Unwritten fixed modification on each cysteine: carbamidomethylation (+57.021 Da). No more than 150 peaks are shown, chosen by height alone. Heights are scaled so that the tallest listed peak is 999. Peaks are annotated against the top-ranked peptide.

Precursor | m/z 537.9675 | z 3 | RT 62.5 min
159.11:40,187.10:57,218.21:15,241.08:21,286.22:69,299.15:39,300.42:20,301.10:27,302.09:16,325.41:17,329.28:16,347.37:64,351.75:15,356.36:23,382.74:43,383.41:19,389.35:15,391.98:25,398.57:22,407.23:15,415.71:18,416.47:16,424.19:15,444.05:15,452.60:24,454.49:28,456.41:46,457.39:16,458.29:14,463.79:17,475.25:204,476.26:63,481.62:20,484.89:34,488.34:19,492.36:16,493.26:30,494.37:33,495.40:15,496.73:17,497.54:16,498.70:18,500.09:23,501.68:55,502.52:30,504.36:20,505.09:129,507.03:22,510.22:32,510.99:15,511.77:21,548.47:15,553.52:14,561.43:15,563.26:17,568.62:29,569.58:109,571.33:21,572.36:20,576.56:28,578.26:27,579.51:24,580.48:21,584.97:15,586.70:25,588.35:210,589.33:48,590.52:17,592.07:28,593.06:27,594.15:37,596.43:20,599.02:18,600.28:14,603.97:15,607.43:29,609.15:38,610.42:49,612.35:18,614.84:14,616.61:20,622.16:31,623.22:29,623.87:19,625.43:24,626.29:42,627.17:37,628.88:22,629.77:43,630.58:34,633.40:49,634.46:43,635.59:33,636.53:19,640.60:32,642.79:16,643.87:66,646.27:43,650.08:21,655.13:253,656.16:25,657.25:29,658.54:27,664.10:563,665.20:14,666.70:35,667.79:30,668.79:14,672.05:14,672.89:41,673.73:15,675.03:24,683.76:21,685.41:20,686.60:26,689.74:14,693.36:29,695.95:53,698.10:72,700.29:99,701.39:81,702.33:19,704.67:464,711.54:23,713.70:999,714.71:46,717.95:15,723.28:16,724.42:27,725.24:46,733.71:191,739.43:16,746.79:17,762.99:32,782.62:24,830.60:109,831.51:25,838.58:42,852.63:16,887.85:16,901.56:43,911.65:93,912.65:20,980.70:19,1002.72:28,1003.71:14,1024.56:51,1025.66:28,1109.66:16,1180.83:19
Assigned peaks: a2 (159.11) | b2 (187.10) | b3 (286.22) | y4 (475.25) | y4 iso1 (476.26) | b11^2 (569.58) | y5-NH3 (571.33) | y5 (588.35) | y5 iso1 (589.33) | b6 (610.42) | y12-H2O^2 (655.13) | y12^2 (664.10) | y13-H2O^2 (704.67) | y13^2 (713.70) | b14^2 (733.71) | y14^2 (762.99) | y7 (830.60) | y7 iso1 (831.51) | y8 (901.56) | b9 (911.65) | b9 iso1 (912.65) | b10 (1024.56) | b10 iso1 (1025.66)
Interpretation: SVVPVQTAEILQEAK [0.98]
Elemental formula: C71H122N18O24
Calculated monoisotopic mass: 1610.8879 Da
Mass error: -4.5 ppm
Matched intensity: 52%
Bonds covered: 10 of 14
Measured neutral mass: 1610.881 Da
Stretches of unproven order: P4-Q6, Q12-A14

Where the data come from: The biological material was derived from Gallus gallus. Sample conditions: material: spermatozoa. Proteins were cut into peptides with trypsin. The mass spectrometer was LTQ Orbitrap Velos. MS2 resolution: low (0.5 m/z tolerance).